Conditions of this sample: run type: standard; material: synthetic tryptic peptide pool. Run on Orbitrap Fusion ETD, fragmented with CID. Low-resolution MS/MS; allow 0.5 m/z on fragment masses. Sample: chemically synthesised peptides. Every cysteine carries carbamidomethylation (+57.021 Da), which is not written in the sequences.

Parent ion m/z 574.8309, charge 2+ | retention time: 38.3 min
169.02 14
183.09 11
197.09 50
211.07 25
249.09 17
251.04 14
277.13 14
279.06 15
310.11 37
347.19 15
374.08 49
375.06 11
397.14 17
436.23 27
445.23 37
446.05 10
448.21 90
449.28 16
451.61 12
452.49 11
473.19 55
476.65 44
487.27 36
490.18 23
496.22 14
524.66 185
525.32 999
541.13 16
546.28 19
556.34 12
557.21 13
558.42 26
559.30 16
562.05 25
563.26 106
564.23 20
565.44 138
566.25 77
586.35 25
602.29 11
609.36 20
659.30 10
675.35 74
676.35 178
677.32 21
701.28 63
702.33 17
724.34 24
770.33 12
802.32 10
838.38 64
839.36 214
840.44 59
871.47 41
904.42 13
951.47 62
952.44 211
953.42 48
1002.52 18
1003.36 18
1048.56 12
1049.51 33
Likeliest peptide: VPLYLN[Deamidated]TSLK (near certain, 99%)
Modified residues: deamidation on N6; Elemental formula: C54H89N11O16; Theoretical neutral mass: 1147.6489 Da; Mass error: -1.4 ppm; Precursor neutral mass: 1147.647 Da; Order not shown by the fragments: T7-K10
Assigned peaks:
197.09  b2
310.11  b3
445.23  a4
448.21  y4
449.28  y4 isotope
473.19  b4
476.65  y8++
525.32  y9++
563.26  y5
564.23  y5 isotope
565.44  precursor-H2O++
586.35  b5
676.35  y6
677.32  y6 isotope
701.28  b6
702.33  b6 isotope
839.36  y7
840.44  y7 isotope
871.47  b8-H2O
952.44  y8
953.42  y8 isotope
1049.51  y9